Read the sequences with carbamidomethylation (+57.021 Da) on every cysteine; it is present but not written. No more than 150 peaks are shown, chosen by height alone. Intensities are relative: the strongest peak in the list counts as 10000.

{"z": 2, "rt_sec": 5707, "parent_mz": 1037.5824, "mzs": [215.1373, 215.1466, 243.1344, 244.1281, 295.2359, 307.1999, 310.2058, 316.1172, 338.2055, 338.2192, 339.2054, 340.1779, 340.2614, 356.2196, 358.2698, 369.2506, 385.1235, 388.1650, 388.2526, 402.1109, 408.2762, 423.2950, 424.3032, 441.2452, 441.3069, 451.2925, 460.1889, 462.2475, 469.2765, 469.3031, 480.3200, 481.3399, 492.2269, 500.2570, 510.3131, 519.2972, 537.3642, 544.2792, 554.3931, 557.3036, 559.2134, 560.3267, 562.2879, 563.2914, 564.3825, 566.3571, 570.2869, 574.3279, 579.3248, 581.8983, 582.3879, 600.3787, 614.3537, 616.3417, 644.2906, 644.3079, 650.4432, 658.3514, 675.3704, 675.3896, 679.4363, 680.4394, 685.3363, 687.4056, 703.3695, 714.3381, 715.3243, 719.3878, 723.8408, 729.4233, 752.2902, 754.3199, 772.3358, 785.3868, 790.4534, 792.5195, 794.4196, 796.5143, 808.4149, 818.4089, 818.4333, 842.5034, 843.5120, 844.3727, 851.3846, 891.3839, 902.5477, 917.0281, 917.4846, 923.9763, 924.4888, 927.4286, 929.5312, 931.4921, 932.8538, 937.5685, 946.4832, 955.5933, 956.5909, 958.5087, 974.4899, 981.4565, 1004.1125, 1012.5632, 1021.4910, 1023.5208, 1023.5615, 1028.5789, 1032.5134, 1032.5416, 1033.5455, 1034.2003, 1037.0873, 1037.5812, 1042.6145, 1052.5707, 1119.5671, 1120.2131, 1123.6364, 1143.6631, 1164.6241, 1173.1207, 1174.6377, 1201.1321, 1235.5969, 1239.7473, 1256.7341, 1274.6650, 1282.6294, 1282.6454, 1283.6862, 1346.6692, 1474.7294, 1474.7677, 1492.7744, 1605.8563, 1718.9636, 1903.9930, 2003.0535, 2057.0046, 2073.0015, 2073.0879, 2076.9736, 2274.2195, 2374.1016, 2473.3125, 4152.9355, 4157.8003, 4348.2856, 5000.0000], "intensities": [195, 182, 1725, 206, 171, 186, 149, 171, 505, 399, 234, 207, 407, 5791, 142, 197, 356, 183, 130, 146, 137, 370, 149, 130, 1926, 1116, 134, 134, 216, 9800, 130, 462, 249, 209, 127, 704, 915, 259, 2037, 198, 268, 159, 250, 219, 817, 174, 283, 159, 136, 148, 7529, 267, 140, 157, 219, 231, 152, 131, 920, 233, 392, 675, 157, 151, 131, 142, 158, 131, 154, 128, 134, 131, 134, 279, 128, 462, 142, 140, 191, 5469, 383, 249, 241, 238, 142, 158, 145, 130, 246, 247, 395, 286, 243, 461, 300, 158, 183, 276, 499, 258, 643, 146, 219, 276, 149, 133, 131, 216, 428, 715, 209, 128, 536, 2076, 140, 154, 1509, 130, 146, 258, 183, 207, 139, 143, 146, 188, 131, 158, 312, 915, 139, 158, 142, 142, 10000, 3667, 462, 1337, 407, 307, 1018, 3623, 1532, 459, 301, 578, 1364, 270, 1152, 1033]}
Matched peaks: a2 at 215.1373; b2 at 243.1344; b3-H2O at 338.2055; b3-H2O+i at 339.2054; int(LII) at 340.2614; b3 at 356.2196; a4 at 441.3069; b4-H2O at 451.2925; b4 at 469.3031; a5 at 554.3931; b5-H2O at 564.3825; b5 at 582.3879; b6 at 679.4363; b7 at 792.5195; y14-H2O^2 at 794.4196; b8-H2O at 937.5685; b8 at 955.5933; precursor-H2O^2 at 1028.5789; y9 at 1032.5416; y9+i at 1033.5455; precursor^2 at 1037.5812; b9 at 1042.6145; y10 at 1119.5671; y11 at 1282.6294; y13-H2O at 1474.7677; y13 at 1492.7744; y14 at 1605.8563; y15 at 1718.9636
Top hit: ELIILPIYSVLPSDM(ox)QVK (very likely)
Theoretical neutral mass: 2073.1432 Da
Cleavages seen: 8 of 17
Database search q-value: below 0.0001
Neutral mass: 2073.150 Da

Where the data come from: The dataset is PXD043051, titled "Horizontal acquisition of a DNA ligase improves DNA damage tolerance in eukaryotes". Sample: Adineta vaga. Conditions of this sample: material: whole animal soluble protein extract. Enzyme: trypsin. The instrument in this experiment was timsTOF Pro.